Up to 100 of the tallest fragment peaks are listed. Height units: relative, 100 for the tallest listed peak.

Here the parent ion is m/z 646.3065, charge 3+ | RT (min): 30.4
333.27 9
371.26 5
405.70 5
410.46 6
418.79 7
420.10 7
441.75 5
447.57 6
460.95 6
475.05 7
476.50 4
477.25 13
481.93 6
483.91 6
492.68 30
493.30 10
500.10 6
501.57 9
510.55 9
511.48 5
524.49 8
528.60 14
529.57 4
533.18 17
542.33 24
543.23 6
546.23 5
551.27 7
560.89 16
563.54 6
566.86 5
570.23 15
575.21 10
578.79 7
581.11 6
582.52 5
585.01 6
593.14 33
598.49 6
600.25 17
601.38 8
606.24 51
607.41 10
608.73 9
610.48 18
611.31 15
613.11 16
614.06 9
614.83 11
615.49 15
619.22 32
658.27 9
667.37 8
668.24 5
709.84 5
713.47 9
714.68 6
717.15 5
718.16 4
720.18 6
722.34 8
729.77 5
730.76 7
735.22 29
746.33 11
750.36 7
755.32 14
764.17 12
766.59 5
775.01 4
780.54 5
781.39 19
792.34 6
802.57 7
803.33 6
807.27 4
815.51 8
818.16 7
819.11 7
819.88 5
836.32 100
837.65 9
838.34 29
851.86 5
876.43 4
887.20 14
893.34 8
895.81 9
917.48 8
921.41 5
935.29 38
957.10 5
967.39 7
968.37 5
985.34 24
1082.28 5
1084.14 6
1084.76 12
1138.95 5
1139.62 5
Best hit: (+57.02)-QNKAEGLGM(+15.99)VTEEGSGEK
Match probability: 35%
Next best: QNKAE(+57.02)GLGM(+15.99)VTEEGSGEK 15%; QNK(+57.02)AEGLGM(+15.99)VTEEGSGEK 10%; another sequence or form 40%
Ions assigned under the best match:
mz,ion
836.32,y8
606.24,y6
935.29,y9
492.68,b9-H2O^2+
735.22,y7
838.34,b8-NH3
781.39,b7-NH3
600.25,a5
570.23,y11^2+
755.32,y15^2+
477.25,y5
746.33,y15-H2O^2+
607.41,y6 isotope
895.81,b17^2+
333.27,y3
501.57,b9^2+
667.37,b6-H2O
551.27,b10^2+
730.76,b13^2+
420.10,y4
876.43,y17^2+

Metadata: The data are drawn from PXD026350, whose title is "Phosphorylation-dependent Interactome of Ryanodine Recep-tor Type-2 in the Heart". The material is from Mus musculus. The sample: material: heart ventricle lysate. Digestion was done with trypsin. Which instrument and fragmentation? LTQ Orbitrap Discovery and CID. Fragment m/z values are accurate only to about 0.5.